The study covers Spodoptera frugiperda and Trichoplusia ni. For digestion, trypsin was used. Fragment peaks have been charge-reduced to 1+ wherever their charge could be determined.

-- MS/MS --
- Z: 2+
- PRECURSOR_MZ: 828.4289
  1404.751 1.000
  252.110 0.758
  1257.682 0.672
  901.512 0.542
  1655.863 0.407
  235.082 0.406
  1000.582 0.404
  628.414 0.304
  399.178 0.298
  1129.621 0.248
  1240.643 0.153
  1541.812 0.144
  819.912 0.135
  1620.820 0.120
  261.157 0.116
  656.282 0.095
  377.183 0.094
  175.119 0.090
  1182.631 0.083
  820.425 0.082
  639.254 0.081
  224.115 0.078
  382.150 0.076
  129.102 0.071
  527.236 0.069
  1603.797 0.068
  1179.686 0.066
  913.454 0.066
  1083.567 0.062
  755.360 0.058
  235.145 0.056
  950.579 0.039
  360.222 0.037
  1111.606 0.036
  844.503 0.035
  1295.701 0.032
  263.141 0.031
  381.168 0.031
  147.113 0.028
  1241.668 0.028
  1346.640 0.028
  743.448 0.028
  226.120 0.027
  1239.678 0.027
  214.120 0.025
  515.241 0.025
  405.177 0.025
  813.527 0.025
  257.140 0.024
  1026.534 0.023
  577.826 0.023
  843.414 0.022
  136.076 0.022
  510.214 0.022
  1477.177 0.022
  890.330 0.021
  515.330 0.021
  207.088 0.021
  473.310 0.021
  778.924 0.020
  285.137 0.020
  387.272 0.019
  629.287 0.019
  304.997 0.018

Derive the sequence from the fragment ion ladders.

The precursor ion at m/z 828.4289 carries charge 2+, so its neutral mass is 1654.843 Da.

Starting from water plus a proton (19.018), the y series reads from the C-terminus:
y1 175.119: +156.101 = R
y3 387.272: +212.153 = possibly L/I + V
y4 515.330: +128.058 = Q
y5 628.414: +113.084 = L/I
y6 743.448: +115.034 = D
y8 901.512: +158.064 = possibly A + S, or G + T
y9 1000.582: +99.070 = V
y10 1129.621: +129.039 = E
y11 1257.682: +128.061 = Q
y12 1404.751: +147.069 = F
y13 1541.812: +137.061 = H
From the last y ion to the intact peptide (MH+): 114.04 = N

b-ion ladder, read starting at the N-terminus, from a single proton (1.007):
b2 252.110: +251.103 = possibly H + N
b3 399.178: +147.068 = F
b4 527.236: +128.058 = Q
b5 656.282: +129.046 = E

Reading, N- to C-terminus: NHFQEV{158.064}DLQ{212.153}R (unresolved stretches are given as masses). Leu and Ile weigh the same, so both are written L.

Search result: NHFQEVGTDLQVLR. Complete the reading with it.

GT accounts for the 158.064 gap (calc. 158.069).
VL accounts for the 212.153 gap (calc. 212.152).
Total: 1654.843 Da calculated, 1654.843 Da from the precursor.

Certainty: secure, 99%
Explained peaks:
1404.751	y12
252.110	b2
1257.682	y11
901.512	y8
1655.863	prec
235.082	b2-NH3
1000.582	y9
628.414	y5
399.178	b3
1129.621	y10
1240.643	y11-NH3
1541.812	y13
819.912	prec-NH3^2+
656.282	b5
175.119	y1
639.254	b5-NH3
224.115	a2
382.150	b3-NH3
527.236	b4
1111.606	y10-H2O
381.168	b3-H2O
743.448	y6
1239.678	y11-H2O
405.177	int(FQE)
257.140	int(HF-CO)
510.214	b4-NH3
515.330	y4
285.137	int(HF)
387.272	y3